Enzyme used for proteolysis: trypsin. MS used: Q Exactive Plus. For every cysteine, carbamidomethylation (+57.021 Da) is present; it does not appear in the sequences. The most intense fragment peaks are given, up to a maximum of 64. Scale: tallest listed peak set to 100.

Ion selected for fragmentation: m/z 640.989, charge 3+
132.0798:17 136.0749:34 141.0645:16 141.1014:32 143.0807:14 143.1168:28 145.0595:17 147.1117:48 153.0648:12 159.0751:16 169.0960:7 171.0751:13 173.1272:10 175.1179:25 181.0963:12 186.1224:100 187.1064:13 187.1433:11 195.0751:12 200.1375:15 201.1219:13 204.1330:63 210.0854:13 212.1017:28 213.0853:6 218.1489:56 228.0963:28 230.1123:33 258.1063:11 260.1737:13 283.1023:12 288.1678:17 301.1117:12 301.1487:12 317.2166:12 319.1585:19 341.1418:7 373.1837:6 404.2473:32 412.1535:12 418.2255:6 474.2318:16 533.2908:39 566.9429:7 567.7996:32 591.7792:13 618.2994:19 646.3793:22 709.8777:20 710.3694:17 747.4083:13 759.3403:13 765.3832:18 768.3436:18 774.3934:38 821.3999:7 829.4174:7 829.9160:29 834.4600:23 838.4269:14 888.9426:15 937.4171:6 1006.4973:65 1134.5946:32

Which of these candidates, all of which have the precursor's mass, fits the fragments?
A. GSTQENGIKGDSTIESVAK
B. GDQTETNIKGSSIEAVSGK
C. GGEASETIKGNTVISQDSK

Option: A; peptide: GSTQENGIKGDSTIESVAK. Compare the matched b and y ions: 15 for A, 3 for B and 1 for C.

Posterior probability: 99%
Peak identities:
mz,ion
186.1224,internal-KG
1006.4973,y10
218.1489,y2
147.1117,y1
533.2908,y5
774.3934,y15++
230.1123,internal-TQ
567.7996,y11++
1134.5946,y11
404.2473,y4
829.9160,y16-NH3++
212.1017,internal-TQ-H2O
228.0963,b3-H2O
834.4600,y8
646.3793,y6
709.8777,y14++
765.3832,y15-H2O++
145.0595,b2
200.1375,y2-H2O
888.9426,y17++
838.4269,y16++
187.1064,internal-SV
201.1219,y2-NH3
317.2166,y3
301.1117,internal-ENG
301.1487,internal-KGD
283.1023,internal-ENG-H2O
258.1063,internal-QE
829.4174,y16-H2O++
169.0960,internal-SV-H2O